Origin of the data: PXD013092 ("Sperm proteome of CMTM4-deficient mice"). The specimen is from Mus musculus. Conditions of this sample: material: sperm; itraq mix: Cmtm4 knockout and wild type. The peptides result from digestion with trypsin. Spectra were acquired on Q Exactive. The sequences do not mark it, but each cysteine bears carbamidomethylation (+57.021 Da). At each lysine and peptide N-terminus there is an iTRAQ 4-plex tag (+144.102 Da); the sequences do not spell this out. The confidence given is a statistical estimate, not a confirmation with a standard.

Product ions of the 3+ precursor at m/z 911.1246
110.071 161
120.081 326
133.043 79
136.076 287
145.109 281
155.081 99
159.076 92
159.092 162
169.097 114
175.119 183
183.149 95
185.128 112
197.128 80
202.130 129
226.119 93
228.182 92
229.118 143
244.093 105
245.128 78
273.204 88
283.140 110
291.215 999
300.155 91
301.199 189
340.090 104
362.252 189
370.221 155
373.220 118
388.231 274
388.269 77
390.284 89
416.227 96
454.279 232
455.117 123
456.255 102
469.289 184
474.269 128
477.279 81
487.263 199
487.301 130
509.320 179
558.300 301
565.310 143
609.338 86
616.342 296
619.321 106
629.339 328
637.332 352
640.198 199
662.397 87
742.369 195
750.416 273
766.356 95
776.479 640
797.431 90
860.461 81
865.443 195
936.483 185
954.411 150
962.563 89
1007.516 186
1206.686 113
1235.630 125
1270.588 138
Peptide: IDTYLN(deam)AALDLLGGEDGLCQYK
Probability correct: 0.99
Competing matches: nothing close
Mods: deamidation on N6; Formula: C115[13C]6H191N27[15N]2O40S; Intensity explained: 40%; Cleavages seen: 12 of 21; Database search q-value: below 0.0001; From protein: Group XIIA secretory phospholipase A2 (Pla2g12a, Q9EPR2); Residues: 48-69; Taxon: Mus musculus; Measured neutral mass: 2730.352 Da; Residues the ladder does not order: I1-D2, L9-D10, G13-L18, C19-Q20
Annotated peaks: 133.043: immonium C(cam), 136.076: immonium Y, 145.109: intact tag, 244.093: internal-GGE, 273.204: y1-H2O, 291.215: y1, 300.155: internal-LN(deam)A, 373.220: b2, 454.279: y2, 456.255: b3-H2O, 474.269: b3, 565.310: y3-NH3, 609.338: a4, 619.321: b4-H2O, 637.332: b4, 742.369: y4, 750.416: b5, 865.443: b6, 936.483: b7, 1007.516: b8, 1235.630: b10, 1270.588: y10